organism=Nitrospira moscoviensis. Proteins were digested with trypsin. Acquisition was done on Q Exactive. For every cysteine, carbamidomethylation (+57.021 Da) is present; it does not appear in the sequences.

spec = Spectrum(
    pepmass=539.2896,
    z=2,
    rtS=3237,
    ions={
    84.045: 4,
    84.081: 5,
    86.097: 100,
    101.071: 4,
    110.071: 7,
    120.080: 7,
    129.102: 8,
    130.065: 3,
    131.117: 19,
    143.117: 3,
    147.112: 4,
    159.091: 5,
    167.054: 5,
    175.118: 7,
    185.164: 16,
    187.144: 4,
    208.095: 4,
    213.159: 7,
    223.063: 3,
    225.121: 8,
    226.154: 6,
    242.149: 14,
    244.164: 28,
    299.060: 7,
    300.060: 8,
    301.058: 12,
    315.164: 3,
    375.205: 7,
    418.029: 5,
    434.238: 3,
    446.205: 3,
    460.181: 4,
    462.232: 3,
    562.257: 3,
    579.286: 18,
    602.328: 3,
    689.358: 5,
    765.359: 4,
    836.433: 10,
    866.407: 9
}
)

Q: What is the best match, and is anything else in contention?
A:
#1 IQFSGGLMPK [confident]

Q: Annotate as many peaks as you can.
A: [(84.045, "immonium Q-NH3"), (84.081, "immonium K-NH3"), (86.097, "immonium L/I"), (101.071, "immonium Q"), (120.080, "immonium F"), (129.102, "y1-H2O"), (147.112, "y1"), (225.121, "b2-NH3"), (226.154, "y2-H2O"), (242.149, "b2"), (244.164, "y2"), (315.164, "int(SGGL)"), (375.205, "y3"), (602.328, "y6"), (689.358, "y7"), (836.433, "y8")]

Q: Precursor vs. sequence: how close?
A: The m/z calculates to 539.2917, so the error is -3.9 ppm.